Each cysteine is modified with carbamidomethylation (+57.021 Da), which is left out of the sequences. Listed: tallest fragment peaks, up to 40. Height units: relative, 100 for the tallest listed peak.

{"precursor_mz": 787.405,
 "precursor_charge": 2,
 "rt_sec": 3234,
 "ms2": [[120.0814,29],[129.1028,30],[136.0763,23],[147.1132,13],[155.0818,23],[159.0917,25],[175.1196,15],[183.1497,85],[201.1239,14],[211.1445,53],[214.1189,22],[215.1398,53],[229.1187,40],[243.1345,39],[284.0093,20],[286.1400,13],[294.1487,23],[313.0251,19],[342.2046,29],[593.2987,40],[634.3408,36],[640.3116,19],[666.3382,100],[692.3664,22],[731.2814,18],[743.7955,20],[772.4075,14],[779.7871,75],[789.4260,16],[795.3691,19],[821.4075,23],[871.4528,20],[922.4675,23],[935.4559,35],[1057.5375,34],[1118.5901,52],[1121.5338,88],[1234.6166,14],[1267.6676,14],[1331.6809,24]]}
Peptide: LEPIWNEVGLEM(+15.99)K
Confidence: 0.99
Modified residues: oxidation on M12; Calculated mass: 1572.7858 Da; Backbone bonds with an ion: 9 of 12; Protein: Protein disulfide-isomerase TMX3 (TMX3, Q96JJ7); Protein positions: 59-71; Organism: Homo sapiens; Neutral mass: 1572.795 Da
Fragment ions: 147.1132 is y1; 294.1487 is y2; 593.2987 is y5; 692.3664 is y6; 821.4075 is y7; 935.4559 is y8; 1121.5338 is y9; 1234.6166 is y10; 1331.6809 is y11; 666.3382 is y11^2+; 243.1345 is b2; 129.1028 is y1-H2O; 871.4528 is y8-CH4SO; 1057.5375 is y9-CH4SO; 1267.6676 is y11-CH4SO; 634.3408 is y11-CH4SO^2+; 215.1398 is a2; 286.1400 is internal EVG; 640.3116 is internal PIWNE; 159.0917 is imm(W)

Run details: The analysed material came from Homo sapiens. The proteins were cleaved with trypsin. Frag. method: HCD.